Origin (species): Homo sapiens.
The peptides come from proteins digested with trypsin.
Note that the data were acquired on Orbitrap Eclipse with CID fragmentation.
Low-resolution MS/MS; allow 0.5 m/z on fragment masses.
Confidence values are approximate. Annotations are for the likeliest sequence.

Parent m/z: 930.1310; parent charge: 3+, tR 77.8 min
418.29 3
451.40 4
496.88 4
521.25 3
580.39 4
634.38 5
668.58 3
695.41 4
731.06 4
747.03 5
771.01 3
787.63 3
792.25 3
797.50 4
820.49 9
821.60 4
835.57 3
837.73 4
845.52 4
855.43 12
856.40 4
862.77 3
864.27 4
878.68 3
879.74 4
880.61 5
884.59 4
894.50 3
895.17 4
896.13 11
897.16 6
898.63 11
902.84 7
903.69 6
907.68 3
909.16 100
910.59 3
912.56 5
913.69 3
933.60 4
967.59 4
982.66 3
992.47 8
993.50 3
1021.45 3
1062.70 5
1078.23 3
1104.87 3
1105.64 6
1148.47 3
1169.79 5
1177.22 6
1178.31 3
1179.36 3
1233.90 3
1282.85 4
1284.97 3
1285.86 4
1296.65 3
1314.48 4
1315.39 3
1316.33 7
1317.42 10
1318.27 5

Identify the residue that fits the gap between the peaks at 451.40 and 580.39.
The step is 128.99; glutamate (E) has residue mass 129.04 and matches it.

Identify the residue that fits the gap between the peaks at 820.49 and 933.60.
A difference of 113.11 is observed; it matches leucine or isoleucine (L/I), residue mass 113.08.

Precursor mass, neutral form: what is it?
2787.371 Da, calculated as (m/z − 1.00728) × 3.

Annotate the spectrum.
y1 at 451.40, b2 at 521.25, y2 at 580.39, b3 at 634.38, y3 at 695.41, b4 at 820.49, b4+i at 821.60, y4 at 855.43, y4+i at 856.40, b12^2 at 898.63, b5 at 933.60, b13^2 at 967.59, y5 at 992.47, y5+i at 993.50, y6 at 1105.64

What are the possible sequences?
[TMTpro]-ESIWLPFM[Oxidation]ETELHC[Carbamidomethyl]DEK[TMTpro] - 0.99

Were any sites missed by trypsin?
There are none.